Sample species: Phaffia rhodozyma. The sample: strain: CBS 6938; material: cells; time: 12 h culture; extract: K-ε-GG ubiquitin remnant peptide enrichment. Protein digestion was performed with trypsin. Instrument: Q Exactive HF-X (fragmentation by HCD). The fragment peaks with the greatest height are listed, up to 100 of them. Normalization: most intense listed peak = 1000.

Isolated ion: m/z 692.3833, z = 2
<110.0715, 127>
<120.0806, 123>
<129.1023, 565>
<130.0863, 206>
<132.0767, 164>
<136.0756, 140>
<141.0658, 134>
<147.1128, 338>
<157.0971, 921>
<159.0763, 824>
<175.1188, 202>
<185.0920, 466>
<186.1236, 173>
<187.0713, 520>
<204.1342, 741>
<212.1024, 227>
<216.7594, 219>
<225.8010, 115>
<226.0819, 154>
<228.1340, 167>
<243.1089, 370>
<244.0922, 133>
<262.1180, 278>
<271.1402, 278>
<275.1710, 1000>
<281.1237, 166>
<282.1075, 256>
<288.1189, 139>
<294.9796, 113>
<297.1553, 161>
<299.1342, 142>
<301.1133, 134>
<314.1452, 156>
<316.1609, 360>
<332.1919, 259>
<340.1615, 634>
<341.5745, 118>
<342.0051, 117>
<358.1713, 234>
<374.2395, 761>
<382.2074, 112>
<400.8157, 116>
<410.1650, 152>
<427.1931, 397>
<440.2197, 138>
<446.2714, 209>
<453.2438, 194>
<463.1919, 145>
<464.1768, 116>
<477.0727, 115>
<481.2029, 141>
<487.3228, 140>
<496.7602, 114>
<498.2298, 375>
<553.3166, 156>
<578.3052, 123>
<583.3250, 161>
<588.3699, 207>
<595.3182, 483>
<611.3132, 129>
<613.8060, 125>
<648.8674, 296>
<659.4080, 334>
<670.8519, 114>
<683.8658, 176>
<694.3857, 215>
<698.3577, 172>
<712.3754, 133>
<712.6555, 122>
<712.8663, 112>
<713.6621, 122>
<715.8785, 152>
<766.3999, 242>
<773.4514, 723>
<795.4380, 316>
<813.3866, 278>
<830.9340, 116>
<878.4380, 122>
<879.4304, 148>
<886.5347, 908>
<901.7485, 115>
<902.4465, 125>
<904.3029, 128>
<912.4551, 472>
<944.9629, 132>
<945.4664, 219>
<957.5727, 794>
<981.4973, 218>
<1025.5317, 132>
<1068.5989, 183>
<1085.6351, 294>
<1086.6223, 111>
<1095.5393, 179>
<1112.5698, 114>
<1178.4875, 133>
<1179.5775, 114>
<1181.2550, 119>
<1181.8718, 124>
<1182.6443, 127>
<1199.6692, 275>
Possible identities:
1) SPNQALNATIVAGK (99%)
PTMs: none
Bond coverage: 13 of 13
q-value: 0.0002
Protein: Translation initiation factor 4F, ribosome/mRNA-bridging subunit (EIF-4G) (A0A0F7SGR1)
Residues: 855-868
Species: Phaffia rhodozyma
Peaks accounted for:
mz,ion
129.1023,y1-H2O
130.0863,y1-NH3
147.1128,y1
157.0971,a2
185.0920,b2
186.1236,y2-H2O
204.1342,y2
212.1024,int. PN
228.1340,int. LN
243.1089,int. NQ
271.1402,a3
275.1710,y3
281.1237,b3-H2O
282.1075,b3-NH3
299.1342,b3
314.1452,int. NQA
340.1615,int. PNQ
374.2395,y4
410.1650,b4-NH3
427.1931,b4
481.2029,b5-NH3
487.3228,y5
498.2298,b5
588.3699,y6
611.3132,b6
648.8674,y13^2
659.4080,y7
683.8658,prec-NH3^2
773.4514,y8
879.4304,b9-H2O
886.5347,y9
957.5727,y10
1068.5989,y11-NH3
1085.6351,y11
1182.6443,y12-NH3
1199.6692,y12
Likely co-fragmented peptide: TGENGETVGSYLR (2+), giving b2 159.0763, y1 175.1188, b3 288.1189, y5 595.3182, y6 694.3857, y7 795.4380, y9 981.4973, y10 1095.5393